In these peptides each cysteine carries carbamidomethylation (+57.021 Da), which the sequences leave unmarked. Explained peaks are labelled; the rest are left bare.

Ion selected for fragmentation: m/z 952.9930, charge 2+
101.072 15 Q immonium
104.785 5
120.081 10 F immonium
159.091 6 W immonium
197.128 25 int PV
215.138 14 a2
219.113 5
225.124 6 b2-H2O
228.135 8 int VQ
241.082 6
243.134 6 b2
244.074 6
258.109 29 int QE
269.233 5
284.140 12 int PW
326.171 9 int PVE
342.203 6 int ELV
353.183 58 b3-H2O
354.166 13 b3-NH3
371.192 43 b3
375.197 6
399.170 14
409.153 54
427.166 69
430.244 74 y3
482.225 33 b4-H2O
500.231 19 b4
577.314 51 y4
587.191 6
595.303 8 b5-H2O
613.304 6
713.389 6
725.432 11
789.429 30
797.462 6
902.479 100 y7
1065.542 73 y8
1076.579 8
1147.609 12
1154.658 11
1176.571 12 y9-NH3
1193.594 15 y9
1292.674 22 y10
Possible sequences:
1. ELQELVQYPVEFPWK (confidence 0.99)
Modifications: none
Precursor error: -0.3 ppm
Cleavages seen: 9 of 14
Taxon: Trypanosoma brucei
Residues the ladder does not order: E1-L2, P9-E11, P13-K15

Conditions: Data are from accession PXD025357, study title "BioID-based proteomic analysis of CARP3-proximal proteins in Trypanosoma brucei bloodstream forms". Material from Trypanosoma brucei was analysed. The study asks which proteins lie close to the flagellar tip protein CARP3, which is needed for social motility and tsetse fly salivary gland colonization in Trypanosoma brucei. Enzyme: trypsin. The instrument in this experiment was Q Exactive. Note that fragments of known charge are reported as if singly charged.